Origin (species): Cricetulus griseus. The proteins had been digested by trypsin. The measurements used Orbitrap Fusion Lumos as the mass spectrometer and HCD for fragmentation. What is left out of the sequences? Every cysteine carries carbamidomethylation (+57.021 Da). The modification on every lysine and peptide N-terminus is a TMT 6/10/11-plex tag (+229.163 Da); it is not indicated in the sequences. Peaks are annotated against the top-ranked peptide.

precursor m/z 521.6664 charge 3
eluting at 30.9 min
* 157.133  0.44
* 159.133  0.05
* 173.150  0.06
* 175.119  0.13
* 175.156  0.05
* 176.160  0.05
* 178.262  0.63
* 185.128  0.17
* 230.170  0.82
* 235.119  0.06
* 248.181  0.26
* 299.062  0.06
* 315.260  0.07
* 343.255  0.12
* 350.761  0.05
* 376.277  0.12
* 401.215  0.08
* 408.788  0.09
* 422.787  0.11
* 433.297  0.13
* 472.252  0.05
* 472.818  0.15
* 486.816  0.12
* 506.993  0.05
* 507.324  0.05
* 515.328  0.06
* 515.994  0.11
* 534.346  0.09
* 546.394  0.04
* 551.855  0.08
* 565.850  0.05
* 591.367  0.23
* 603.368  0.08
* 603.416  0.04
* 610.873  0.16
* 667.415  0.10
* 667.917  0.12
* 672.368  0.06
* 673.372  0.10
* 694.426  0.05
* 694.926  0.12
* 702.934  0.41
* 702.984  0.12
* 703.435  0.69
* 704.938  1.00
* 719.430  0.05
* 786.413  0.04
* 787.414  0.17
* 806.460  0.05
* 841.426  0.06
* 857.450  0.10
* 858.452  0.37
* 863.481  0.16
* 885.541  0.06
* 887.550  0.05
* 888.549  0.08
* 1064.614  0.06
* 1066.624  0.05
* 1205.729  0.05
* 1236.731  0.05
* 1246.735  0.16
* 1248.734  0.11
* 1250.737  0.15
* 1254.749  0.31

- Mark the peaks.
  376.28: y1 +K
433.30: y2 +G
534.35: y3 +T
591.37: y4 +G
719.43: y5 +Q
806.46: y6 +S
863.48: y7 +G
610.87: y8++ +K
343.26: b1 +L
350.76: b2++ +K
422.79: b4++ +GS
486.82: b5++ +Q
515.33: b6++ +G
565.85: b7++ +T
315.26: a1
515.99: p-NH3+++
230.17: cleaved tag

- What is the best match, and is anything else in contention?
  LKGSQGTGK
Certainty: confident, 99%

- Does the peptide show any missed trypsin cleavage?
  1 altogether: after K2.

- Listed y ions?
  y1, y2, y3, y4, y5, y6, y7 and y8.

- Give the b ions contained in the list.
  b1, b2, b4, b5, b6 and b7.

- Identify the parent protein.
  6-phosphofructokinase (H671_3g9260, A0A061I9H2), residues 767 to 775; it is shared, with other genes numbering 2.